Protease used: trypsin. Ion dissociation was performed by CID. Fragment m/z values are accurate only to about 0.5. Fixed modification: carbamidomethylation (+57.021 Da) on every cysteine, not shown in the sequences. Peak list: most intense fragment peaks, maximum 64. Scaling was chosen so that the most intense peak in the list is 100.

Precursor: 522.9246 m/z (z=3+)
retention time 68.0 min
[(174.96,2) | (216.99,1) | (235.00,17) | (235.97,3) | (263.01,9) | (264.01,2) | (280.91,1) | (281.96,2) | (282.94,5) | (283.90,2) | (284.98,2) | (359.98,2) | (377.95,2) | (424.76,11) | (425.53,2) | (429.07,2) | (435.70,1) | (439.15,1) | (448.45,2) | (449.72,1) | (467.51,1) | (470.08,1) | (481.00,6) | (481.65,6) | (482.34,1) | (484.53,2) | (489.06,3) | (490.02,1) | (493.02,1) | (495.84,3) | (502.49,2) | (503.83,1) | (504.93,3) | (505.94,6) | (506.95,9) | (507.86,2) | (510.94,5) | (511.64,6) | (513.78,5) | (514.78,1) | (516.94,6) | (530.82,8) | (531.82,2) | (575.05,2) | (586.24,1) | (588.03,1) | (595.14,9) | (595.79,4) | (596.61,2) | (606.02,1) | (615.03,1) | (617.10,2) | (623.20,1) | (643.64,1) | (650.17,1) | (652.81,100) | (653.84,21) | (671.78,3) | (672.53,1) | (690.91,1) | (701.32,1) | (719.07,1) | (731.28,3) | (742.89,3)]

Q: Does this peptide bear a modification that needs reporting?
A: None to report.

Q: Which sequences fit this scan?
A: DFDEVLFQHFAAK
Conf.: almost certain
Competing matches: none

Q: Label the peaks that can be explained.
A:
* 530.82 = y9++
* 595.14 = y10++
* 652.81 = y11++
* 263.01 = b2+
* 506.95 = b4+
* 424.76 = y7++ or b7-H2O++
* 507.86 = b4+ 13C

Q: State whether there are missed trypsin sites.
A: No missed sites.